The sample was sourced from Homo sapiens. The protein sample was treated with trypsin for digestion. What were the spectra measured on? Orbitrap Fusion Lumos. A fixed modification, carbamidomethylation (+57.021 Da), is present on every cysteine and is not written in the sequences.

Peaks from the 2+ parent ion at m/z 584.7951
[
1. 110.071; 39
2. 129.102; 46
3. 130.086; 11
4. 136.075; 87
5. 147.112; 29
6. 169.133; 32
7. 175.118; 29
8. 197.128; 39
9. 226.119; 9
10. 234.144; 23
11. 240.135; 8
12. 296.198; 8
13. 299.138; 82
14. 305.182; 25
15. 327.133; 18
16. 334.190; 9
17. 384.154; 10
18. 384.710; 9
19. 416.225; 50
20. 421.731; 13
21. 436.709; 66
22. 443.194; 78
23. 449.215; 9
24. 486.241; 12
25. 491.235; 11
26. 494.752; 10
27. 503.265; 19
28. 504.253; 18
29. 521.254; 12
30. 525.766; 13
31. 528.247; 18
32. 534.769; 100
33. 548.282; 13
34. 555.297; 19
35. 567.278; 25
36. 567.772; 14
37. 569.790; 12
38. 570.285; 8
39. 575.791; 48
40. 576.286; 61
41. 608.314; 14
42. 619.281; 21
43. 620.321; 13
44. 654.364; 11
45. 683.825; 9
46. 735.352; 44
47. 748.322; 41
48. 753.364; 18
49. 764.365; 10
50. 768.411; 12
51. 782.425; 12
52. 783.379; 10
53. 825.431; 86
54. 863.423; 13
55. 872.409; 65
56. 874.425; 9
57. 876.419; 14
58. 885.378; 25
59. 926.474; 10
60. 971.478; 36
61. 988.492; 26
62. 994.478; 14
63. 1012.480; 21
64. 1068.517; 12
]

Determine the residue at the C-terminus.
Arginine, written R.

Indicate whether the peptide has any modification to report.
No.

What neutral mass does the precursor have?
The calculation (m/z − 1.00728) × 2 returns 1167.576 Da.

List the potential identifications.
* YYGNVRPSGR | confident, 99%

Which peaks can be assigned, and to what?
136.075 [imm. Y]; 175.118 [y1]; 299.138 [a2]; 327.133 [b2]; 384.154 [b3]; 384.710 [y7-17(2+)]; 416.225 [y4]; 421.731 [y8(2+)]; 494.752 [y9-17(2+)]; 503.265 [y9(2+)]; 555.297 [y5-17]; 575.791 [precursor-18(2+)]; 576.286 [precursor-17(2+)]; 654.364 [y6-17]; 735.352 [b6-18]; 753.364 [b6]; 768.411 [y7-17]; 825.431 [y8-17]; 988.492 [y9-17]; 994.478 [b9]
Apparently also in the isolation window: LGIHEDSQNR, 2+, precursor 584.79. Ions: 504.253 [y4]; 619.281 [y5]; 748.322 [y6]; 885.378 [y7]